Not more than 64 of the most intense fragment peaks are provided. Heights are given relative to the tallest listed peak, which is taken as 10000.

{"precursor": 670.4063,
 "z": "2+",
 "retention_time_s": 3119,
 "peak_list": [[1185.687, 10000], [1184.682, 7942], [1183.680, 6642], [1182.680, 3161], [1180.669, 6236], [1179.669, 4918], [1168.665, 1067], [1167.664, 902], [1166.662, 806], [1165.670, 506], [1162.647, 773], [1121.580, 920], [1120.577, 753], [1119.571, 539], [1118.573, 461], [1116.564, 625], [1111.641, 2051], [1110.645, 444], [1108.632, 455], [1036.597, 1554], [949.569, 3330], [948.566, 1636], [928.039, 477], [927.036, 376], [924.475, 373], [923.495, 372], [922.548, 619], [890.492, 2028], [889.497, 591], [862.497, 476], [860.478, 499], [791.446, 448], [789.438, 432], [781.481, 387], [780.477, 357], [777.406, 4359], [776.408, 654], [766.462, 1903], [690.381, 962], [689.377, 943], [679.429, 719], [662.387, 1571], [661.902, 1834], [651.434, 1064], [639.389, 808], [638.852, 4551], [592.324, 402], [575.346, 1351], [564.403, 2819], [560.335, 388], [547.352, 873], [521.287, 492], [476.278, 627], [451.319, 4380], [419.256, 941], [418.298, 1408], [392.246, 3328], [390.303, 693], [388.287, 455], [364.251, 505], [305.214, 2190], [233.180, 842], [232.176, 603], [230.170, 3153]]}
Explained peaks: 305.214 is cleaved tag; 364.251 is a1; 392.246 is b1; 451.319 is y1; 560.335 is b3; 564.403 is y2; 651.434 is y3; 689.377 is b4; 776.408 is b5; 780.477 is y4; 889.497 is b6; 948.566 is y6
Possible identities:
  [TMTpro]-SPAESIK[TMTpro] - 0.98
Mods: a TMTpro tag on the N-terminus and a TMTpro tag on K7
Matched intensity: 17%
Measured neutral mass: 1338.798 Da
Residues the ladder does not order: P2-A3

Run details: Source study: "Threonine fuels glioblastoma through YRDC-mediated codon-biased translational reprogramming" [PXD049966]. The sample originates from Homo sapiens. Sample conditions: strain: GSC456; material: glioblastoma stem cells; health: glioblastoma; fraction: 04. Cleavage enzyme: trypsin. The peptide ions were fragmented by HCD; the mass spectrometer was Orbitrap Fusion Lumos.